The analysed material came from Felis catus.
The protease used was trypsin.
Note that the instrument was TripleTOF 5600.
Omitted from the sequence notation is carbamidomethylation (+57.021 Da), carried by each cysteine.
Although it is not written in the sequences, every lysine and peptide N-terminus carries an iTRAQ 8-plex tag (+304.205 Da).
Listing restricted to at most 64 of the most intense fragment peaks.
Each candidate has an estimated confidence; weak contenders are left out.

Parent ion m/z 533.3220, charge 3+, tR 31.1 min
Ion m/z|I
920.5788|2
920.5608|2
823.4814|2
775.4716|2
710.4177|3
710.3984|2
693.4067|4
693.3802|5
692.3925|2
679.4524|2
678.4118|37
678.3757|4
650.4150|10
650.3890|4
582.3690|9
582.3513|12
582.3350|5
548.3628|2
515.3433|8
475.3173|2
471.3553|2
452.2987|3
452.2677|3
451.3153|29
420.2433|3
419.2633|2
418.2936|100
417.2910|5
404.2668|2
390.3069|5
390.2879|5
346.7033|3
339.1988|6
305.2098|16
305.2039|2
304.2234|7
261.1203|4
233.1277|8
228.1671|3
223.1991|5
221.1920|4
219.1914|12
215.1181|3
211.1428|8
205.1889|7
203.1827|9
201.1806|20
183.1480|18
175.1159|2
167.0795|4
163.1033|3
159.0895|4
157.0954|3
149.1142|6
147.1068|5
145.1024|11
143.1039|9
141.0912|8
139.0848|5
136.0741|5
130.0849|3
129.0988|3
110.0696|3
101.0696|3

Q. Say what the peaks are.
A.
* 101.0696 = imm. Q
* 136.0741 = imm. Y
* 183.1480 = PL-CO internal
* 211.1428 = PL internal
* 233.1277 = PY-CO internal
* 261.1203 = PY internal
* 305.2098 = cleaved tag
* 339.1988 = PLQ internal
* 390.3069 = a1
* 418.2936 = b1
* 451.3153 = y1
* 452.2677 = y5-NH3 2+
* 515.3433 = b2
* 582.3350 = y7-NH3 2+
* 582.3513 = y2
* 650.4150 = a3
* 678.4118 = b3
* 693.3802 = y3-NH3
* 710.4177 = y3
* 775.4716 = b4
* 920.5608 = y5

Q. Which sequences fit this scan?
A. LPYPLQMK
Estimated confidence: firm

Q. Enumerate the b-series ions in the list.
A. b1, b2, b3 and b4.